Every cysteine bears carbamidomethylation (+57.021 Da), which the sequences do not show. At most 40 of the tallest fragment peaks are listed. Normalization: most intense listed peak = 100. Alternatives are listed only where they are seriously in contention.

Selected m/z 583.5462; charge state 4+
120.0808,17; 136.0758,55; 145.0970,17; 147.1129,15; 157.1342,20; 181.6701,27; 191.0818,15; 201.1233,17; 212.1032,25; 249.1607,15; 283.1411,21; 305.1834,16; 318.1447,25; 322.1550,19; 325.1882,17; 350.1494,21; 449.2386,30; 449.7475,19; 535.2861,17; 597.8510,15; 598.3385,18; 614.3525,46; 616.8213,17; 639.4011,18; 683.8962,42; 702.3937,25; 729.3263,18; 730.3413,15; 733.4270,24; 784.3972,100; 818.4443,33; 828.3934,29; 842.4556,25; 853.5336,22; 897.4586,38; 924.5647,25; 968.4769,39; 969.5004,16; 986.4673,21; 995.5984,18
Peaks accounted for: 136.08 Imm-Y; 147.11 y1; 201.12 y2-NH3; 305.18 y3; 449.24 y9++; 535.29 y11++; 598.34 y6; 616.82 y12++; 729.33 b6; 784.40 y8; 828.39 b7; 986.47 b9
Top hit: ELHYADVSALYTAIGEGHVSAK
Estimated probability: 0.90
Chemical formula: C104H159N27O34
Error: +0.6 ppm
Bond coverage: 10 of 21
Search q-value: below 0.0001
Species: Mycobacterium tuberculosis
Observed mass: 2330.156 Da
Probably mixed in: NPAVTAQAAATLHLLTR, 3+, precursor 583.33. Ions: 212.10 b2; 283.14 b3; 639.40 y5; 853.53 y7; 924.56 y8; 995.60 y9

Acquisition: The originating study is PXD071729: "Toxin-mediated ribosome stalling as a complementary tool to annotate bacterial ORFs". organism=Mycobacterium tuberculosis H37Rv. The enzyme used for digestion was trypsin. Mass spectrometer: Orbitrap Eclipse.